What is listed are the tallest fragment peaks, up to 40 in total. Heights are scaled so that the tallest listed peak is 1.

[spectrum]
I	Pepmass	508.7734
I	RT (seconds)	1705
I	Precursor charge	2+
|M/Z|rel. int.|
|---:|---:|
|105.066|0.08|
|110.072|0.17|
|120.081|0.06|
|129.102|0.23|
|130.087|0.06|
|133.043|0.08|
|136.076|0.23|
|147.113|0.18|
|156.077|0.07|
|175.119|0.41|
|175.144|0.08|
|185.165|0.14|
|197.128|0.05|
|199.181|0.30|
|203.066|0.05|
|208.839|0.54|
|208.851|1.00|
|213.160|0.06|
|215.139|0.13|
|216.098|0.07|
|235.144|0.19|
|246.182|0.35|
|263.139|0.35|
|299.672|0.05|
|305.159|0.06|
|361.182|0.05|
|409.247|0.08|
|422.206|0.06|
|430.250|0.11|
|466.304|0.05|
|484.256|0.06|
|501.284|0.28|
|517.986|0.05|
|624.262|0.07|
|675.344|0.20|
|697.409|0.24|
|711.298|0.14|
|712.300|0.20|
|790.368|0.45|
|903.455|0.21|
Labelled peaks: 175.119 y1 +R, 361.182 y3 +GE, 675.344 y6 +NSL, 790.368 y7 +D, 903.455 y8 +L, 199.181 a2
Sequences that fit:
#1 ILDNSLGER - near certain
Mods: none
Monoisotopic mass: 1015.5298 Da
Backbone bonds with an ion: 5 of 8
Observed mass: 1015.532 Da

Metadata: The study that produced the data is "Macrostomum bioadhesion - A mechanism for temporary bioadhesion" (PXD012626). This sample is of Macrostomum lignano origin. Conditions of this sample: strain: DV1; material: tail tissue; extract: deglycosylated. Proteolytic enzyme: trypsin. Acquired on Q Exactive with HCD.